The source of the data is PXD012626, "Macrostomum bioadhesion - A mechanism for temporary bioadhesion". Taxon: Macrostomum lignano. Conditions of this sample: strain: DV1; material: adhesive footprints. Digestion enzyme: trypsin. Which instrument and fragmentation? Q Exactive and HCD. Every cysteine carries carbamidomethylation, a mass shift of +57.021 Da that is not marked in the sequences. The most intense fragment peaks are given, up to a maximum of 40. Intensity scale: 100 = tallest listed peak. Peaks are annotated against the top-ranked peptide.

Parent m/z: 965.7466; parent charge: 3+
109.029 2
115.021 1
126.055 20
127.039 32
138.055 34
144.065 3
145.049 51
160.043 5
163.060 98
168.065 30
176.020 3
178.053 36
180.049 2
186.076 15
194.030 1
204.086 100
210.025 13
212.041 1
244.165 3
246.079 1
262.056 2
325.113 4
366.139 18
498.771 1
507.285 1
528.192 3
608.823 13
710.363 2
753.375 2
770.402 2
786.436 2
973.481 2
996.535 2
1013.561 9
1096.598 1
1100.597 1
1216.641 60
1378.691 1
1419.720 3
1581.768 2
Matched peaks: 244.165 = y2 +PK, 786.436 = y7, 770.402 = b7, 753.375 = b7-17, 138.055 = HexNAc fragment oxonium, 144.065 = HexNAc fragment oxonium, 168.065 = HexNAc-2H2O oxonium, 186.076 = HexNAc-H2O oxonium, 204.086 = HexNAc oxonium, 366.139 = HexHexNAc oxonium, 507.285 = Y0^2+, 528.192 = Hex2HexNAc oxonium, 608.823 = Y1^2+, 710.363 = Y2^2+, 1013.561 = Y0, 1216.641 = Y1, 1419.720 = Y2, 1581.768 = Y3
Interpretation: INATEQLPK, glycosylated (about 1882 Da of glycan, composition uncertain) (fairly confident, 90%)